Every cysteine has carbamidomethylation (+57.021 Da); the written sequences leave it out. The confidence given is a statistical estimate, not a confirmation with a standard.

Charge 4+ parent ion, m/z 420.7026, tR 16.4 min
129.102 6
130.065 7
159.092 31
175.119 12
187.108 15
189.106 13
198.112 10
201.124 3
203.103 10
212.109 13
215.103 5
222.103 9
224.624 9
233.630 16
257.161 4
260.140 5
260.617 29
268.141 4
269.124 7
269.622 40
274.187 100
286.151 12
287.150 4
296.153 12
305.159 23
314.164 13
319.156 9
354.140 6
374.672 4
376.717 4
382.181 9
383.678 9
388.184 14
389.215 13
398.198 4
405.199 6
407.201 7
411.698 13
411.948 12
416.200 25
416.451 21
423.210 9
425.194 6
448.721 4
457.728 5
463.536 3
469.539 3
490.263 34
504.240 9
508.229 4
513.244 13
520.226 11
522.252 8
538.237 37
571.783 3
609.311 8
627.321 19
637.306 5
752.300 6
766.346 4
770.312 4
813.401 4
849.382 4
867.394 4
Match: ERHDVETWHTDVR, probability 99%
Mods: none
Theoretical neutral mass: 1678.7812 Da
Matched intensity: 78%
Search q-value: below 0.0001
Organism: Photorhabdus laumondii
Measured neutral mass: 1678.781 Da
Order taken from the database: E1-R2
Peak annotations:
159.09 W immonium
175.12 y1
187.11 int DV-CO
203.10 b3-H2O++
212.11 b3++
215.10 int DV
257.16 y2-NH3
260.62 b4-H2O++
268.14 b2-H2O
269.12 b2-NH3
269.62 b4++
274.19 y2
286.15 b2
287.15 b2 M+1
305.16 y5-H2O++
314.16 y5++
319.16 b5++
354.14 int HTD
374.67 b6-H2O++
383.68 b6++
389.22 y3
398.20 y6-H2O++
405.20 b3-H2O
407.20 y6++
416.20 p-H2O++++
416.45 p-NH3++++
423.21 b3
425.19 b7-H2O++
448.72 y7-H2O++
457.73 y7++
469.54 b11+++
490.26 y4
513.24 y8-H2O++
520.23 b4-H2O
522.25 y8++
538.24 b4
571.78 y9++
609.31 y5-H2O
627.32 y5
637.31 b5
766.35 b6
813.40 y6
849.38 b7-H2O
867.39 b7

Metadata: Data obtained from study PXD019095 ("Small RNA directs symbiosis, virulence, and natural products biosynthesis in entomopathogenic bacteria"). Sampled organism(s): Photorhabdus laumondii. Protease: trypsin. The instrument was Q Exactive.